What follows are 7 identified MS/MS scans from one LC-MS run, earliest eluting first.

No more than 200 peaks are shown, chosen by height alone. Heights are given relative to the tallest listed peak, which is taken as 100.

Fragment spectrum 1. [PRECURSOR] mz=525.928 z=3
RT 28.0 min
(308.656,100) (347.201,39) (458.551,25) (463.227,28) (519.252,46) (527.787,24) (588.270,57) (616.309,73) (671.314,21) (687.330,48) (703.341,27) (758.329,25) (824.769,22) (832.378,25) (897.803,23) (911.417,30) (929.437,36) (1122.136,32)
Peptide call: ALPTYTPESPGDATR (confidence 90%)
Formula: C68H106N18O25
Theoretical neutral mass: 1574.7577 Da
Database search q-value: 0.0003
Explained peaks: 308.656 is y_6 2+, 347.201 is y_3, 519.252 is y_5, 588.270 is y_11-H2O 2+, 616.309 is y_6, 687.330 is y_13-H2O 2+, 703.341 is y_7, 832.378 is y_8, 911.417 is y_9-H2O, 929.437 is y_9

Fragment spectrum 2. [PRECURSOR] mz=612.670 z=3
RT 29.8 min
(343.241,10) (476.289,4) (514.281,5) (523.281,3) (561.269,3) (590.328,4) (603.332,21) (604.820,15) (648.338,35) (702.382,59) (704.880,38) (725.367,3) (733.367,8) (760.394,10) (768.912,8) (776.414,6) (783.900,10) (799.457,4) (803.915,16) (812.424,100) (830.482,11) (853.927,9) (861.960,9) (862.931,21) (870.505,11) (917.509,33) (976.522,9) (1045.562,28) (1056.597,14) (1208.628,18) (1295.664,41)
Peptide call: LVSQLSYQSKPESLTR (confidence 99%)
Formula: C80H134N22O27
Theoretical neutral mass: 1834.9789 Da
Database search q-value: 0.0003
Explained peaks: 476.289 is y_4, 514.281 is y_9-H2O 2+, 523.281 is y_9 2+, 604.820 is y_10 2+, 648.338 is y_11 2+, 702.382 is y_6, 704.880 is y_12 2+, 760.394 is y_13-NH3 2+, 768.912 is y_13 2+, 803.915 is y_14-NH3 2+, 812.424 is y_14 2+, 830.482 is y_7, 861.960 is y_15 2+, 917.509 is y_8, 1045.562 is y_9, 1208.628 is y_10, 1295.664 is y_11

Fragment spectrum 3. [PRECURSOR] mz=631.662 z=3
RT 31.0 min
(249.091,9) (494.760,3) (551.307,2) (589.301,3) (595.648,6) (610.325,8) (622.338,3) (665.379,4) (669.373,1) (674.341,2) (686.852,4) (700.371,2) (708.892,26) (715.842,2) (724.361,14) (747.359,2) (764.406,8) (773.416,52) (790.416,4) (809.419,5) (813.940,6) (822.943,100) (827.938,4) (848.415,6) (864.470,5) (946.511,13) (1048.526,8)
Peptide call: TM[Oxidation]VESNLRPNLAVYNR (confidence 90%)
Formula: C80H133N25O26S
Theoretical neutral mass: 1891.9574 Da
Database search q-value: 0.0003
Explained peaks: 249.091 is b_2, 610.325 is precursor-CH4SO 3+, 622.338 is y_5, 665.379 is y_11 2+, 700.371 is y_12-NH3 2+, 708.892 is y_12 2+, 764.406 is y_13-H2O 2+, 773.416 is y_13 2+, 813.940 is y_14-H2O 2+, 822.943 is y_14 2+, 946.511 is y_8

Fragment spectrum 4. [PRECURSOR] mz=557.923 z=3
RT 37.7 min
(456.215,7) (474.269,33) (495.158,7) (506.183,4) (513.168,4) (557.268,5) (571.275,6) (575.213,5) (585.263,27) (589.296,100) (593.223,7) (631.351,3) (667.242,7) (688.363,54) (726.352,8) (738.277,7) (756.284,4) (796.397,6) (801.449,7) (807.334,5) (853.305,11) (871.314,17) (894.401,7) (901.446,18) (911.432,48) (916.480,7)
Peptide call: DYSM[Oxidation]ATADIVDAEVR (confidence 90%)
Formula: C69H110N18O28S
Theoretical neutral mass: 1670.7458 Da
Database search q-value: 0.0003
Explained peaks: 474.269 is y_4, 495.158 is b_4-H2O, 513.168 is b_4, 589.296 is y_5, 667.242 is b_6-H2O, 688.363 is y_6, 738.277 is b_7-H2O, 756.284 is b_7, 801.449 is y_7, 853.305 is b_8-H2O, 871.314 is b_8, 916.480 is y_8

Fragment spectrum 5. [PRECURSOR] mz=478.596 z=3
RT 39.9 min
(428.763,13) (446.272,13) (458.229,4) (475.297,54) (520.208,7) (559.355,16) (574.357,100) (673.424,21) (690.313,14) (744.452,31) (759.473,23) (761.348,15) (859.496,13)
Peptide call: GISM[Oxidation]AVDAVVTNLK (confidence 90%)
Formula: C61H108N16O21S
Theoretical neutral mass: 1432.7596 Da
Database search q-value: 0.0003
Explained peaks: 574.357 is y_5, 673.424 is y_6, 690.313 is b_7, 744.452 is y_7, 761.348 is b_8, 859.496 is y_8

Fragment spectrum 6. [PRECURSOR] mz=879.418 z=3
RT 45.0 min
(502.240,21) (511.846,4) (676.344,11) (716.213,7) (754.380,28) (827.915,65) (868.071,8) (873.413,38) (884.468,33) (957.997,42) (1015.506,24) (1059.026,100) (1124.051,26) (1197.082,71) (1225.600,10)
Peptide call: QDFESDFIFGVASSAYQIEGGRGR (confidence 90%)
Formula: C116H170N32O39
Theoretical neutral mass: 2635.2303 Da
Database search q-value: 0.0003
Explained peaks: 676.344 is y_13 2+, 754.380 is y_15 2+, 827.915 is y_16 2+, 873.413 is precursor-H2O 3+, 884.468 is y_17 2+, 957.997 is y_18 2+, 1015.506 is y_19 2+, 1059.026 is y_20 2+, 1197.082 is y_22 2+

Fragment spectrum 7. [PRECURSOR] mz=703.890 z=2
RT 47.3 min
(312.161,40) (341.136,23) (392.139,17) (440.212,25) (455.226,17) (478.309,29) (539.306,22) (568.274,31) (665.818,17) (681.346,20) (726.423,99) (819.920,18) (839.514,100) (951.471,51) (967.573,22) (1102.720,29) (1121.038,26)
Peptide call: [Gln->pyro-Glu]-QVTQQIFTFALK (confidence 90%)
Formula: C67H103N15O18
Theoretical neutral mass: 1405.7606 Da
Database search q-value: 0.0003
Explained peaks: 312.161 is b_3, 440.212 is b_4, 478.309 is y_4, 539.306 is y_9-H2O 2+, 568.274 is b_5, 681.346 is b_6, 726.423 is y_6, 839.514 is y_7, 967.573 is y_8

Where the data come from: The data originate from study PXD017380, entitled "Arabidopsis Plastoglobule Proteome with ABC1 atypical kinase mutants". The material is from Arabidopsis thaliana. The sample: strain: Col-0; time: 2.5 weeks growth; medium: soil, 16 hour photoperiod. Digest: trypsin. MS instrument: Q Exactive.